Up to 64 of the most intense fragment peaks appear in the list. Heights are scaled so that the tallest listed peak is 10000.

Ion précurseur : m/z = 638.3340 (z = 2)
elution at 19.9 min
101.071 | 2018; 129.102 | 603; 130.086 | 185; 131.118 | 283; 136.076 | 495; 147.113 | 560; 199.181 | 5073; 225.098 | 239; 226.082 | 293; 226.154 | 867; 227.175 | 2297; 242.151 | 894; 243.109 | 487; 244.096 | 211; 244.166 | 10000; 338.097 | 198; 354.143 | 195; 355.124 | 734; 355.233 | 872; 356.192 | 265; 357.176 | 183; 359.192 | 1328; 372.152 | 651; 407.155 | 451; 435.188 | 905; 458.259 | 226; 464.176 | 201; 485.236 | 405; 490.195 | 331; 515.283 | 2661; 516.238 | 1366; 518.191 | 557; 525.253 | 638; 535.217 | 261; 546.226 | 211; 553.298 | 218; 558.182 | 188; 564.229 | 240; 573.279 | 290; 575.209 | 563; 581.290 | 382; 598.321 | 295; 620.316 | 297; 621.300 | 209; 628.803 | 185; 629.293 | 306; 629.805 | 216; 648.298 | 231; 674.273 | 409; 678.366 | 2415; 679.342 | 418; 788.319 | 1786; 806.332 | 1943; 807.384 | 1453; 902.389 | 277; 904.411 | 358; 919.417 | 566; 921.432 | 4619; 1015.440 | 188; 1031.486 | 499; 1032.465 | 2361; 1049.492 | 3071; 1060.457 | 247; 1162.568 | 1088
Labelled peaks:
101.071: Q immonium
129.102: y1-H2O
130.086: y1-NH3
136.076: Y immonium
147.113: y1
199.181: a2
226.154: y2-H2O
227.175: b2
242.151: LQ internal
243.109: QN internal
244.166: y2
354.143: QNE-H2O internal
355.233: b3
356.192: LQN internal
359.192: y3
372.152: QNE internal
407.155: NEY internal
435.188: YGVD internal
458.259: y4
464.176: NEYG internal
485.236: LQNE internal
515.283: y5
516.238: y9-H2O++
525.253: y9++
535.217: QNEY internal
573.279: y10-NH3++
581.290: b5-NH3
598.321: b5
807.384: y7
904.411: y8-NH3
921.432: y8
1031.486: y9-H2O
1032.465: y9-NH3
1049.492: y9
1162.568: y10
Leading candidate: ILQNEYGVDPK
Chance of being right: 99%
Modified residues: none
Precursor error: +2.2 ppm
Matched intensity: 77%
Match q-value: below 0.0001
From protein: OmpA/MotB domain protein (Celly_2774, F0RB14)
Residues: 225-235
Observed mass: 1274.653 Da

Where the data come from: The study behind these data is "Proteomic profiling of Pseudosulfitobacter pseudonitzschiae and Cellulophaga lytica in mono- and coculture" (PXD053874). Species in the dataset: Cellulophaga lytica and Pseudosulfitobacter pseudonitzschiae. The sample: material: cells from agar colonies; medium: RMAR agar (1.2% agar). Enzyme used for proteolysis: trypsin. Instrument and fragmentation method: Orbitrap Exploris 480, HCD.